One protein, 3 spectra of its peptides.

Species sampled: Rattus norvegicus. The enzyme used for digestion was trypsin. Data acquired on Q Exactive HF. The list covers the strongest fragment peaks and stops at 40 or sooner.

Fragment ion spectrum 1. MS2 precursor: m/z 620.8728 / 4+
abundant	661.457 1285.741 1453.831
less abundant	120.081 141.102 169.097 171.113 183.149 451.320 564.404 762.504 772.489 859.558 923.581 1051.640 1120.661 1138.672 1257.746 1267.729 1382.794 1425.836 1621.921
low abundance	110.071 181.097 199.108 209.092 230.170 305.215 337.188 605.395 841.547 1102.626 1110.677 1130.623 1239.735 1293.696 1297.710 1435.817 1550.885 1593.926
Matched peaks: b6+ at 1285.741; y3+ at 661.457; b8+ at 1453.831; y1+ at 451.320; b5+ at 1138.672; a6+ at 1257.746; y2+ at 564.404; b5-H2O+ at 1120.661; b6-H2O+ at 1267.729; b7+ at 1382.794; b3+ at 923.581; b10+ at 1621.921; a8+ at 1425.836; b4+ at 1051.640; imm(F) at 120.081; y5+ at 859.558; int. PA at 169.097; int. PT-CO at 171.113; int. PA-CO at 141.102; y4+ at 762.504; int. PT-H2O at 181.097; int. PT at 199.108; a5+ at 1110.677; a10+ at 1593.926; y5-H2O+ at 841.547; int. PAPA at 337.188; b8-H2O+ at 1435.817; b9+ at 1550.885; whole tag at 305.215
Peptide call: [+304.2071]-AK[+304.2071]DQSFPAPAPTPLK[+304.2071] (confidence 99%)

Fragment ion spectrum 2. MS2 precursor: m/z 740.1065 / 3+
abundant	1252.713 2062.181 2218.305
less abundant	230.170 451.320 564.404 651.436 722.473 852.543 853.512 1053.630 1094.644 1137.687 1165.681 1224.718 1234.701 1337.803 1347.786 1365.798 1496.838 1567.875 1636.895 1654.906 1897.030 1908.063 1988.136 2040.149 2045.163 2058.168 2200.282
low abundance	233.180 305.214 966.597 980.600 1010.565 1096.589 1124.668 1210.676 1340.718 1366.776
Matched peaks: b6+ at 1252.713; parent+ at 2218.305; y5+ at 853.512; b7+ at 1365.798; y1+ at 451.320; y4+ at 722.473; b8+ at 1496.838; b5+ at 1165.681; y3+ at 651.436; b2+ at 852.543; b6-H2O+ at 1234.701; b7-H2O+ at 1347.786; b9+ at 1567.875; b4+ at 1094.644; y2+ at 564.404; a7+ at 1337.803; b10-H2O+ at 1636.895; y7+ at 1053.630; b10+ at 1654.906; a6+ at 1224.718; a5+ at 1137.687; y6+ at 966.597; whole tag at 305.214; b3+ at 980.600; y8+ at 1124.668; y10+ at 1366.776
Peptide call: [+304.2071]-K[+304.2071]DQNASIMASLK[+304.2071] (confidence 99%)

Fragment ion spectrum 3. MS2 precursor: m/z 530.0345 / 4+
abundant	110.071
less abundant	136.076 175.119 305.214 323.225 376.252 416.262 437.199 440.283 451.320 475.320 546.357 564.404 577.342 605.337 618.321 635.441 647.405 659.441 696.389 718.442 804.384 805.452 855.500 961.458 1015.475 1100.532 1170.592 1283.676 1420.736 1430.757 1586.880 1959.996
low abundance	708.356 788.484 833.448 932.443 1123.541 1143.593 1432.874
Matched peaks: b3+ at 546.357; y8+ at 804.384; y11+ at 1100.532; y1+ at 175.119; b2+ at 475.320; y6+ at 618.321; b4+ at 659.441; b1+ at 376.252; y4+ at 416.262; whole tag at 305.214; b5+ at 788.484; y9+ at 932.443
Peptide call: [+304.2071]-AVAIETQPAQGESDAVAR (confidence 99%)

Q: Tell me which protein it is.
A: Microtubule-associated protein 6 (Map6, Q63560).

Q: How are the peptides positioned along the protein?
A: AVAIETQPAQGESDAVAR (60-77), AKDQSFPAPAPTPLK (754-768), KDQNASIMASLK (790-801).

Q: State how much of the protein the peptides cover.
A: 5% of the protein: 45 of 952 residues.